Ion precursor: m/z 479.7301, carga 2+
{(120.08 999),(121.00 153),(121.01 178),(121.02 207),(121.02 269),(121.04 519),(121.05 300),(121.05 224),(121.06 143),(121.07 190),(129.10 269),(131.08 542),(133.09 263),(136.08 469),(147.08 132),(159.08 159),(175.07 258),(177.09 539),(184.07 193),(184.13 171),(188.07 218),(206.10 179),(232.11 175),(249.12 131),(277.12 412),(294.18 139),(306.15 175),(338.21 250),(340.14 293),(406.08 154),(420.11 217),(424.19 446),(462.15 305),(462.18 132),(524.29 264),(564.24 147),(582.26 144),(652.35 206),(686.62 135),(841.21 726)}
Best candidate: SAFEFLSSA - 95%
PTMs: none | Chemical formula: C44H63N9O15 | Error: +1.3 ppm | From protein: Malate dehydrogenase, cytoplasmic (MDH1, P40925) | Position in protein: 326-334 | Precursor neutral mass: 957.446 Da | Order not shown by the fragments: S1-A2, E4-F5, L6-S7, S8-A9
Identified fragments:
  120.08 imm(F)
  131.08 a(2)
  159.08 b(2)
  177.09 y(2)
  306.15 b(3)
  424.19 FEF internal
  564.24 b(5)-H2O
  582.26 b(5)

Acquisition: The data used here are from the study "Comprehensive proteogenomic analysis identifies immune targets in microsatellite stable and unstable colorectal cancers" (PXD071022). The material is from Homo sapiens. Recorded for this sample: material: primary tumor tissue (colon); clinical group: colorectal adenocarcinoma; extract: HLA class I peptides (W6/32 immunoprecipitation). Protease: none. Acquisition instrument: Orbitrap Ascend.